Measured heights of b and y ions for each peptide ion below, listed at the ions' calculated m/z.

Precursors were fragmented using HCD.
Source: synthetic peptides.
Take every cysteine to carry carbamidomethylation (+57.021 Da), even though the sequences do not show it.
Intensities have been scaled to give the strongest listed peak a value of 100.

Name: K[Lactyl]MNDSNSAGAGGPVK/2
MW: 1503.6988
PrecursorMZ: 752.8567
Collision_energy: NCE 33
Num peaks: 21
147.113 9 y1
246.181 2 y2
332.164 26 b2
343.234 14 y3
400.255 14 y4
446.207 17 b3
457.277 31 y5
528.314 11 y6
561.234 9 b4
585.336 37 y7
648.266 3 b5
656.373 22 y8
743.405 26 y9
762.309 1 b6
849.341 2 b7
857.448 23 y10
944.480 40 y11
1059.506 32 y12
1162.479 1 b12
1173.549 100 y13
1304.590 31 y14

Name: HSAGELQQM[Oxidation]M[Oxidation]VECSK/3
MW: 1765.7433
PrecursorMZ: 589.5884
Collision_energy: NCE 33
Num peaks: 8
147.113 100 y1
225.098 48 b2
234.145 41 y2
311.647 25 y5^2
426.204 19 b8^2
482.199 87 b5
595.283 61 b6
723.342 41 b7

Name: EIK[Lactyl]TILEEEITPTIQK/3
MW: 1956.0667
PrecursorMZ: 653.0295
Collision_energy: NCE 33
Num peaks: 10
147.113 50 y1
243.134 21 b2
275.171 23 y2
293.682 15 y5^2
388.255 17 y3
443.250 16 b3
489.303 29 y4
586.356 93 y5
687.404 100 y6
800.488 34 y7

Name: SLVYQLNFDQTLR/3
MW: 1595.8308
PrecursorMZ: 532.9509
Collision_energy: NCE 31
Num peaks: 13
201.123 100 b2
288.203 36 y2
300.192 36 b3
389.251 16 y3
390.206 14 y6^2
447.227 11 y7^2
463.255 38 b4
517.309 13 y4
591.314 21 b5
632.336 56 y5
779.405 34 y6
893.448 29 y7
1006.532 13 y8

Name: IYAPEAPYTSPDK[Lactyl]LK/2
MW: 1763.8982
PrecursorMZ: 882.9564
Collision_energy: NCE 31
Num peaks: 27
147.113 20 y1
260.197 9 y2
277.155 60 b2
348.192 13 b3
445.245 2 b4
460.313 11 y3
512.271 1 y8^2
560.798 20 y9^2
574.287 8 b5
575.340 2 y4
596.316 19 y10^2
645.324 4 b6
672.393 31 y5
709.364 27 y12^2
744.883 7 y13^2
759.425 20 y6
809.904 3 b14^2
860.472 19 y7
905.440 1 b8
1023.536 11 y8
1093.520 1 b10
1120.589 100 y9
1190.573 1 b11
1191.626 26 y10
1320.668 11 y11
1417.721 26 y12
1488.758 7 y13

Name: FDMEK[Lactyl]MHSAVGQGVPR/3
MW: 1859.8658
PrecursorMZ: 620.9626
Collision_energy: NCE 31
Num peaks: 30
175.119 100 y1
186.124 2 y3^2
263.103 38 b2
272.172 27 y2
278.664 1 y5^2
307.174 2 y6^2
371.240 1 y3
394.143 5 b3
428.262 19 y4
504.273 9 y10^2
523.186 1 b4
556.320 4 y5
569.793 14 y11^2
575.239 1 b9^2
613.342 37 y6
669.851 23 y12^2
712.410 14 y7
717.313 1 b12^2
734.372 21 y13^2
783.447 17 y8
795.358 2 b14^2
799.893 37 y14^2
857.406 42 y15^2
870.479 33 y9
1007.538 17 y10
1138.579 7 y11
1149.470 1 b9
1248.539 1 b10
1305.560 1 b11
1338.695 1 y12

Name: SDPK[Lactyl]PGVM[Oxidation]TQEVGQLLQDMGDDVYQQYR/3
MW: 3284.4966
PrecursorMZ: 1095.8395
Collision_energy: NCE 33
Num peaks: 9
175.119 100 y1
338.182 66 y2
466.241 93 y3
500.235 66 b4
594.299 52 y4
757.363 88 y5
856.431 64 y6
971.458 54 y7
1143.506 86 y9

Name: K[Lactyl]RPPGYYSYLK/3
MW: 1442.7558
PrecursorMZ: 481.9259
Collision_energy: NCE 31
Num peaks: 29
147.113 55 y1
179.116 7 b2^2
227.642 3 b3^2
255.650 1 y4^2
260.197 29 y2
276.169 6 b4^2
304.679 19 b5^2
337.181 11 y5^2
357.224 53 b2
386.211 2 b6^2
418.713 2 y6^2
423.260 13 y3
454.277 18 b3
467.743 3 b7^2
495.750 4 y8^2
510.292 51 y4
544.277 8 y9^2
551.330 1 b4
608.351 100 b5
622.327 6 y10^2
649.332 1 b10^2
673.356 48 y5
771.415 47 b6
836.419 11 y6
893.440 15 y7
990.493 6 y8
1021.510 3 b8
1087.546 1 y9
1184.573 3 b9

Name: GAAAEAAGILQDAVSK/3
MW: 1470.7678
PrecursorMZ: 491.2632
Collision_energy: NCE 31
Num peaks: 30
129.066 56 b2
147.113 18 y1
200.103 46 b3
234.145 50 y2
260.142 1 y5^2
271.140 15 b4
324.172 3 y6^2
333.213 18 y3
380.714 24 y7^2
400.183 18 b5
404.250 24 y4
465.766 1 y9^2
471.220 24 b6
501.285 34 y10^2
519.277 55 y5
536.803 1 y11^2
542.257 11 b7
599.278 43 b8
601.325 3 y12^2
647.336 88 y6
672.362 3 y14^2
712.362 17 b9
760.420 100 y7
873.504 7 y8
930.525 21 y9
1001.563 15 y10
1068.532 1 b12
1072.600 4 y11
1139.569 1 b13
1201.642 1 y12

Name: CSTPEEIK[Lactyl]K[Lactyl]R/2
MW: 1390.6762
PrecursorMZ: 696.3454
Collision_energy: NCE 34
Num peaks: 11
175.119 55 y1
375.235 9 y2
522.290 21 y7^2
572.814 3 y8^2
575.351 12 y3
688.435 16 y4
817.478 25 y5
946.520 18 y6
1043.573 100 y7
1144.621 14 y8
1231.653 4 y9

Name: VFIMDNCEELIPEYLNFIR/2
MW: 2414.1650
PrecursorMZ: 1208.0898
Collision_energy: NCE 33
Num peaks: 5
175.119 11 y1
247.144 15 b2
1051.557 100 y8
1164.641 22 y9
1277.725 11 y10

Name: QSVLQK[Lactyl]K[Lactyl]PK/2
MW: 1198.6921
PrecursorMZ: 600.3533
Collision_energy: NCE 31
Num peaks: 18
147.113 41 y1
216.098 26 b2
244.166 61 y2
315.166 32 b3
386.732 5 y5^2
428.250 7 b4
443.274 18 y6^2
444.282 46 y3
492.808 6 y7^2
527.301 5 b8^2
556.309 7 b5
644.398 51 y4
756.425 14 b6
772.456 100 y5
885.540 54 y6
984.609 22 y7
1053.594 6 b8
1071.641 7 y8

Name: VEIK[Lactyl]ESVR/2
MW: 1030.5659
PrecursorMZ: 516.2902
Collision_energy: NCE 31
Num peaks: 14
175.119 24 y1
229.118 82 b2
274.187 6 y2
342.202 4 b3
345.693 12 y5^2
361.219 24 y3
402.235 36 y6^2
466.756 2 y7^2
490.262 55 y4
542.318 2 b4
671.361 1 b5
690.378 82 y5
803.462 100 y6
932.505 33 y7